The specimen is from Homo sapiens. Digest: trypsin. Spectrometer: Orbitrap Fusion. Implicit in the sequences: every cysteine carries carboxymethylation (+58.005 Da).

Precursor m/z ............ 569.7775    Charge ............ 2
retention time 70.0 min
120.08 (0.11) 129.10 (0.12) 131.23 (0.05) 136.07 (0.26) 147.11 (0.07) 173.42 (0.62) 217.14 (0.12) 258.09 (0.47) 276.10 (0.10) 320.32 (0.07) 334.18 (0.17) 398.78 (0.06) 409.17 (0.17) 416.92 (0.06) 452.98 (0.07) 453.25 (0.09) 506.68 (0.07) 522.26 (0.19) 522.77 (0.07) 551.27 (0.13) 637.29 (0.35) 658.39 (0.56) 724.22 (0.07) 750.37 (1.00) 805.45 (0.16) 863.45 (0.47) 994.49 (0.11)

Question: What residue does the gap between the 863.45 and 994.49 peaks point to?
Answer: The observed gap, 131.04, agrees with the residue mass of methionine (M), 131.04.

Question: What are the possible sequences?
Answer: GSMILDICTK
Confidence in the match: 0.99
Other candidates: none

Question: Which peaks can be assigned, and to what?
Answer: y1-H2O 129.10, y1 147.11, b3-H2O 258.09, b3 276.10, y3 409.17, y4 522.26, y5 637.29, y6 750.37, y7 863.45, y8 994.49

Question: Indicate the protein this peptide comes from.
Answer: Complement C3 (C3, Q2UVX4, Bos taurus), residues 1381 to 1390.

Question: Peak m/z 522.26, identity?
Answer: m/z 522.26 corresponds to y4, i.e. the last 4 residues (ICTK), charge 1+.